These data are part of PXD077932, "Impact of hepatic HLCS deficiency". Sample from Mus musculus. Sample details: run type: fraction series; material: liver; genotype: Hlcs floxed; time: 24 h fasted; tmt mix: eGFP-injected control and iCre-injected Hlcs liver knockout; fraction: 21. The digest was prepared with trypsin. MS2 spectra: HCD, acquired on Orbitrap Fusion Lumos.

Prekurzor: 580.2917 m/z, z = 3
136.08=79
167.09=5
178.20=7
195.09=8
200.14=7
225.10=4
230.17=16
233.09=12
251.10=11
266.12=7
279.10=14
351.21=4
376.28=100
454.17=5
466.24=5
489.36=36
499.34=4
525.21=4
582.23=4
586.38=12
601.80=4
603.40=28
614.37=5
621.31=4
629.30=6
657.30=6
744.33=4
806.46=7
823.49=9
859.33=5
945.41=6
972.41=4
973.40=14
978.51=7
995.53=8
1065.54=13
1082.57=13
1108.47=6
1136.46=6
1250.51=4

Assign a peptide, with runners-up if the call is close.
YDIAGHSGDGYNIK(tmt) (99%)

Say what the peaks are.
Y immonium = 136.08, internal GH-CO = 167.09, internal GH = 195.09, internal HS = 225.10, intact tag = 230.17, a2 = 251.10, internal AGH = 266.12, b2 = 279.10, y1 = 376.28, y2 = 489.36, y3-NH3 = 586.38, y9-NH3++ = 601.80, y3 = 603.40, a6 = 629.30, b6 = 657.30, b7 = 744.33, y5-NH3 = 806.46, y5 = 823.49, a10 = 945.41, b10 = 973.40, y7-NH3 = 978.51, y7 = 995.53, y8-NH3 = 1065.54, y8 = 1082.57, a11 = 1108.47, b11 = 1136.46, b12 = 1250.51